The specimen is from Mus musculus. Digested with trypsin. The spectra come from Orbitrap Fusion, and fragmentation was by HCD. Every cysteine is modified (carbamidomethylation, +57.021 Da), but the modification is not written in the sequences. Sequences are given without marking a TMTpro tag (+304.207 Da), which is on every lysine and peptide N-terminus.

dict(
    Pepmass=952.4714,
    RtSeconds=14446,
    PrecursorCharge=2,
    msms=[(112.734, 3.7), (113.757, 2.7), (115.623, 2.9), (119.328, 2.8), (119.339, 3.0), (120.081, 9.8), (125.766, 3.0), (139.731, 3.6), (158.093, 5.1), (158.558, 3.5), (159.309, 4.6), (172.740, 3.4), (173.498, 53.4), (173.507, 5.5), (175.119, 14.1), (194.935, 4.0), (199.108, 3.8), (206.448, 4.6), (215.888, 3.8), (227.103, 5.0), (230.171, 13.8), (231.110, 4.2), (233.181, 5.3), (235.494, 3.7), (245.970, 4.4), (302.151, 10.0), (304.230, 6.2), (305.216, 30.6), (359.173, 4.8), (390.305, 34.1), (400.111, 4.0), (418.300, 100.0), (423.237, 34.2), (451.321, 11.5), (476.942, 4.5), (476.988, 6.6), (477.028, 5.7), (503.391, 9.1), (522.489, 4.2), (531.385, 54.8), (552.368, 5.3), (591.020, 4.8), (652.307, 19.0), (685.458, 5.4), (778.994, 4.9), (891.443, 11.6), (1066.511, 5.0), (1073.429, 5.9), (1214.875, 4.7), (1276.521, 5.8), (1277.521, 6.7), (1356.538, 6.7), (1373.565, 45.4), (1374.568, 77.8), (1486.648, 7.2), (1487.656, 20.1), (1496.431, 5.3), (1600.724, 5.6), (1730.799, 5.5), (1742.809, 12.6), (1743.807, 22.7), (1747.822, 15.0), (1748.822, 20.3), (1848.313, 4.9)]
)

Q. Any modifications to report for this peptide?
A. Yes. On the peptide: deamidation on Q8.

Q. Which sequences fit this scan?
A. {"IIPGFMCQ[+0.9840]GGDFTR": "probable, 90%"}

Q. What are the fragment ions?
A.
| m/z | ion |
|---|---|
| 418.300 | b1 |
| 531.385 | b2 |
| 1373.565 | y12 |
| 423.237 | y3 |
| 390.305 | a1 |
| 305.216 | intact tag |
| 652.307 | y6 |
| 175.119 | y1 |
| 302.151 | PGF internal |
| 120.081 | immonium F |
| 503.391 | a2 |
| 1486.648 | y13 |
| 1277.521 | y11 M+1 |
| 1356.538 | y12-NH3 |
| 1276.521 | y11 |
| 685.458 | b4 |
| 158.093 | y1-NH3 |